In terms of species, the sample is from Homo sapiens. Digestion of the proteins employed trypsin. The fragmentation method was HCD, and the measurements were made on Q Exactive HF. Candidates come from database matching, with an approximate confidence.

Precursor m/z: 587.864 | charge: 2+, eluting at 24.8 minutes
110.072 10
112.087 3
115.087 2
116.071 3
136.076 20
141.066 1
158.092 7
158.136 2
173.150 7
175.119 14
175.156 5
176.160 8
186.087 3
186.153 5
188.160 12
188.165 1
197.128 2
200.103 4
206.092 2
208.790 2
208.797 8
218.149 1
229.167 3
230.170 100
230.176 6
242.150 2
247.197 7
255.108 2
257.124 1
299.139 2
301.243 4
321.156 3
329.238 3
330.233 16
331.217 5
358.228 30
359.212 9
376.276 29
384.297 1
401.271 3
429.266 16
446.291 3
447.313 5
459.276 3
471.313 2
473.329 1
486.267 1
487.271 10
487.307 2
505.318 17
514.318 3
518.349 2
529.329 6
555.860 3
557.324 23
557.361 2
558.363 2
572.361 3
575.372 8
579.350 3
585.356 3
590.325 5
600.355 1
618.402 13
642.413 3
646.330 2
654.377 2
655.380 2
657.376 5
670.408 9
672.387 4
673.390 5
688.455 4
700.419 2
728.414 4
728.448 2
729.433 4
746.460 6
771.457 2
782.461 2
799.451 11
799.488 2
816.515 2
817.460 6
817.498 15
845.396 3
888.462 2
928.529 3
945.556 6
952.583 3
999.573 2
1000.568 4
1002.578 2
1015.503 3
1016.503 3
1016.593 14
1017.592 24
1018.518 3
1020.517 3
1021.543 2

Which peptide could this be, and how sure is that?
(+229.16)-EQIGAAK(+229.16) - very likely, 95%

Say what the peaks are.
230.170 (whole tag), 331.217 (a1), 359.212 (b1), 376.276 (y1), 447.313 (y2), 459.276 (a2), 487.271 (b2), 518.349 (y3), 557.361 (y4-H2O), 572.361 (a3), 575.372 (y4), 579.350 (prec-NH3^2), 600.355 (b3), 657.376 (b4), 688.455 (y5), 700.419 (a5), 728.414 (b5), 771.457 (a6), 799.451 (b6), 799.488 (y6-NH3), 816.515 (y6)